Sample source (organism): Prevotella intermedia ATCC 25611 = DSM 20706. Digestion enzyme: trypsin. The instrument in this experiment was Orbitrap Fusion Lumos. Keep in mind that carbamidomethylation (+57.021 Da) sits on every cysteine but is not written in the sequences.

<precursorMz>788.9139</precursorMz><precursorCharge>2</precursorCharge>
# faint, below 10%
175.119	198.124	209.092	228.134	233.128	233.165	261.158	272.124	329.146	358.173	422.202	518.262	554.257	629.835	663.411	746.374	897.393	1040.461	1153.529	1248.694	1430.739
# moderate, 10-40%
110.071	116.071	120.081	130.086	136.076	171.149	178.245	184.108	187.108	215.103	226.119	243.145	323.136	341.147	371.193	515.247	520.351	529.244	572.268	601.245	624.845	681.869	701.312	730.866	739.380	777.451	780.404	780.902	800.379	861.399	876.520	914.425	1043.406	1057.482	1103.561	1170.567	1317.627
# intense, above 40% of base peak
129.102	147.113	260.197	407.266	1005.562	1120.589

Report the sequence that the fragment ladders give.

The 2+ precursor at m/z 788.9139 corresponds to a neutral mass of 1575.813 Da.

Start at 19.018 (water plus a proton) and follow the y series from the C-terminus:
y1 147.113: +128.095 = K
y2 260.197: +113.084 = L/I
y3 407.266: +147.069 = F
y4 520.351: +113.085 = L/I
y5 663.411: +143.060 = E(+14.02)
y6 777.451: +114.040 = N
y7 876.520: +99.069 = V
y8 1005.562: +129.042 = E
y9 1120.589: +115.027 = D
y10 1248.694: +128.105 = K
Interval from the last y ion to the full peptide (MH+): 328.13 = a gap of unknown composition

The b-ion series, read from the N-terminus, with a start of 1.007 (one proton):
b2 215.103: +214.096 = a gap (could be D + V, in either order)
b3 329.146: +114.043 = N
b5 572.268: +243.122 = a gap (could be D + K, or R + S, in either order)
b6 701.312: +129.044 = E
b7 800.379: +99.067 = V
b8 914.425: +114.046 = N
b9 1057.482: +143.057 = E(+14.02)
b10 1170.567: +113.085 = L/I
b11 1317.627: +147.060 = F
Difference between MH+ less water and the last b ion: 241.18 = a gap (could be K + L/I, in either order)

Putting the steps together: <gap 214.096>NKDEVNE(me)LFLK. This is not a full sequence. L = Leu or Ile.

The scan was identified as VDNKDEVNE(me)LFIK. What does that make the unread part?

VD accounts for the 214.096 gap (calc. 214.095).
Whole peptide: calculated 1575.814 Da, measured 1575.813.

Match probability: 90%
Fragment matches: 120.081 = imm F, 129.102 = y1-H2O, 130.086 = y1-NH3, 147.113 = y1, 187.108 = a2, 215.103 = b2, 233.165 = internal-LF-CO, 243.145 = internal-NK, 260.197 = y2, 261.158 = internal-LF, 329.146 = b3, 358.173 = internal-DNK, 371.193 = internal-NE(me)L, 407.266 = y3, 518.262 = internal-NE(me)LF, 520.351 = y4, 529.244 = b9^2, 554.257 = b5-H2O, 572.268 = b5, 624.845 = y10^2, 663.411 = y5, 681.869 = y11^2, 701.312 = b6, 730.866 = y12-NH3^2, 739.380 = y12^2, 777.451 = y6, 780.404 = precursor-NH3^2, 780.902 = precursor-NH3^2 13C, 800.379 = b7, 876.520 = y7, 897.393 = b8-NH3, 914.425 = b8, 1005.562 = y8, 1040.461 = b9-NH3, 1057.482 = b9, 1103.561 = y9-NH3, 1120.589 = y9, 1153.529 = b10-NH3, 1170.567 = b10, 1248.694 = y10, 1317.627 = b11